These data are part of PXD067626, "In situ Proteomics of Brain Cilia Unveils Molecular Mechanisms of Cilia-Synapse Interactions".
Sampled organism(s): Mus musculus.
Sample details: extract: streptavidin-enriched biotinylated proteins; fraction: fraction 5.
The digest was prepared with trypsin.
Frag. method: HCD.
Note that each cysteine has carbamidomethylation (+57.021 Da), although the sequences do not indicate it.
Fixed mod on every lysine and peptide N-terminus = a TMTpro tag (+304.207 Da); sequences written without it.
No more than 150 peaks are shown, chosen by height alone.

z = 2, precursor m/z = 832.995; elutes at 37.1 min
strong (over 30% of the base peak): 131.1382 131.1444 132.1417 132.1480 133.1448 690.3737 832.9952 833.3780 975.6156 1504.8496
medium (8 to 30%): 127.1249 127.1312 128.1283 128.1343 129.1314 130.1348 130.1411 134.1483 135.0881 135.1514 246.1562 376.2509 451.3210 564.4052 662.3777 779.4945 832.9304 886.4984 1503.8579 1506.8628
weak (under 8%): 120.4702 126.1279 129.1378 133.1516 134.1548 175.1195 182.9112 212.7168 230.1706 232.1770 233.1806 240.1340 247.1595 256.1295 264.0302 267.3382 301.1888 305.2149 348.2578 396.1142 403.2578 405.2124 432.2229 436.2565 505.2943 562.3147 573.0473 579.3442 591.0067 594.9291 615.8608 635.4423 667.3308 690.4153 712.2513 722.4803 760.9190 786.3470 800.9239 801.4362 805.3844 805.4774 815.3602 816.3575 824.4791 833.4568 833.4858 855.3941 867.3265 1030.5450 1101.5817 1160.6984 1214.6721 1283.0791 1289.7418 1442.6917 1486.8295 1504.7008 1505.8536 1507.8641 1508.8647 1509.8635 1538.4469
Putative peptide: AEGQPVGSALK - 99%
PTMs: only the fixed ones
Chemical formula: C61[13C]14H127N15[15N]4O22
Monoisotopic mass: 1663.9754 Da
Backbone bonds with an ion: 9 of 10
From protein: Leucine-rich PPR motif-containing protein, mitochondrial (Lrpprc, Q6PB66)
Species: Mus musculus
Stretches of unproven order: P5-V6
Annotated peaks:
  451.3210 y1
  564.4052 y2
  635.4423 y3
  722.4803 y4
  779.4945 y5
  975.6156 y7
  1160.6984 y9
  1289.7418 y10
  376.2509 b1
  505.2943 b2
  562.3147 b3
  690.3737 b4
  886.4984 b6
  1030.5450 b8
  1101.5817 b9
  1214.6721 b10
  348.2578 a1
  662.3777 a4
  824.4791 prec-NH3(2+)
  832.9952 prec(2+)
  305.2149 whole tag
  126.1279 reporter ion
  127.1249 reporter ion
  127.1312 reporter ion
  128.1283 reporter ion
  128.1343 reporter ion
  129.1314 reporter ion
  129.1378 reporter ion
  130.1348 reporter ion
  130.1411 reporter ion
  131.1382 reporter ion
  131.1444 reporter ion
  132.1417 reporter ion
  132.1480 reporter ion
  133.1448 reporter ion
  133.1516 reporter ion
  134.1483 reporter ion
  134.1548 reporter ion
  135.1514 reporter ion